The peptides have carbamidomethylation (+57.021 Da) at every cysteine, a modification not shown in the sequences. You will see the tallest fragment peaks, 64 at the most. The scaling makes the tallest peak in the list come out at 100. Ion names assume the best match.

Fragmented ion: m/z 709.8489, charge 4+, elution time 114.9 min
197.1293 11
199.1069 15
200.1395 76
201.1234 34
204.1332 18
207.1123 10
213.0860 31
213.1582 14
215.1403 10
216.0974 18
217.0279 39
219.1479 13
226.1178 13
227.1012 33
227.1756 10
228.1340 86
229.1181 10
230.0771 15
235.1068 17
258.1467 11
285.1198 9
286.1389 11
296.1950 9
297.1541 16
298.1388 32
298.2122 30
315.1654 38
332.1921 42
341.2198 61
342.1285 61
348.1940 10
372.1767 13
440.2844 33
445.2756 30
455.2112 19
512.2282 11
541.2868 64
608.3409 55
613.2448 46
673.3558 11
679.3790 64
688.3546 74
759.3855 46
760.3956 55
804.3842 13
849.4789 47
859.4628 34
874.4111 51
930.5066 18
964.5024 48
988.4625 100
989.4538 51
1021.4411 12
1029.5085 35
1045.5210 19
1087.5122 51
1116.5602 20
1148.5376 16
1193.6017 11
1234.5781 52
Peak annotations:
- 541.2868: y5
- 688.3546: y6
- 759.3855: y7
- 874.4111: y8
- 988.4625: y9
- 1087.5122: y10
- 1234.5781: y11
- 213.0860: b2
- 342.1285: b3
- 455.2112: b4
- 512.2282: b5
- 989.4538: b8
- 1148.5376: b21++
- 230.0771: int. GDG
- 286.1389: int. LGD
ID: DPELGKYWASLGDGIFVNDAFGTAHR
Confidence in the match: high
Mods: none
Calculated mass: 2835.3616 Da
Explained intensity: 34%
Protein match: Phosphoglycerate kinase (pgk, Q8DVV2)
Protein positions: 132-157
Termini: one end was not made by the enzyme
Stretches of unproven order: D1-P2, K6-W8, A9-I15, G22-R26

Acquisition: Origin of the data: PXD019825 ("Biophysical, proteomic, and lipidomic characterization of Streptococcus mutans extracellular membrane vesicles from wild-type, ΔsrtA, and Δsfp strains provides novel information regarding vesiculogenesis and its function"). Sample organism: Streptococcus mutans serotype C. The sample: material: cytoplasmic membrane; medium: Terleckyj defined medium; genotype: srtA deletion. Digestion protease: trypsin. Spectrometer: Q Exactive HF.